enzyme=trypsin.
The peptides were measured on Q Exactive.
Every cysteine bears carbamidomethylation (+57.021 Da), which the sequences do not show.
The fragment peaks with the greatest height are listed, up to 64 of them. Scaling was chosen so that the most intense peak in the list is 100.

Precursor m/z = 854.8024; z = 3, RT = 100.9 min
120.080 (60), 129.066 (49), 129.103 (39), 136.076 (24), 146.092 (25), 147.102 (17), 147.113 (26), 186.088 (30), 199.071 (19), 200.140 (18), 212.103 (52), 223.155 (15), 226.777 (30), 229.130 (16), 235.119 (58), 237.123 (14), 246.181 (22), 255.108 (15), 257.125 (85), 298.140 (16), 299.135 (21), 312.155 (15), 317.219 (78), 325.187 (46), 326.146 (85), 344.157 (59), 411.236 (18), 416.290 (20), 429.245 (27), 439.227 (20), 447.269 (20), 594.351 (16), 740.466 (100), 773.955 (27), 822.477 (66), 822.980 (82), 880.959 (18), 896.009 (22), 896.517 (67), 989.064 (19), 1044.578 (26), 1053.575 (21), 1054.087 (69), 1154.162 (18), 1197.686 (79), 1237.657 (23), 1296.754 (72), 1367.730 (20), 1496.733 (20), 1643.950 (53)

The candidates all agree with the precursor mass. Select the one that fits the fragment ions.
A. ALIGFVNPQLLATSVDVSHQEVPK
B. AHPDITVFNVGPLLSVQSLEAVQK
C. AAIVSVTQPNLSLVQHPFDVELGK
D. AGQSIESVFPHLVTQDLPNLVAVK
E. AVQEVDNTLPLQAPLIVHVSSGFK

Candidate D: AGQSIESVFPHLVTQDLPNLVAVK. Tally of matched b and y ions: 1 for A, 1 for B, 2 for C, 16 for D and 1 for E.

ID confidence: near certain
Marked peaks: {"y1": 147.113, "y2": 246.181, "y3": 317.219, "y4": 416.290, "y7": 740.466, "y11": 1197.686, "y12": 1296.754, "y14²⁺": 773.955, "y15": 1643.950, "y15²⁺": 822.477, "y16²⁺": 896.009, "y18²⁺": 989.064, "y19²⁺": 1053.575, "b2": 129.066, "b3": 257.125, "b4": 344.157, "y1-H2O": 129.103, "y19-H2O²⁺": 1044.578, "b4-H2O": 326.146, "b5-H2O": 439.227, "a3": 229.130, "int GQ": 186.088, "int PN": 212.103, "int PH": 235.119, "int LPN": 325.187, "int PHLV": 447.269, "imm F": 120.080, "y15²⁺ 13C": 822.980}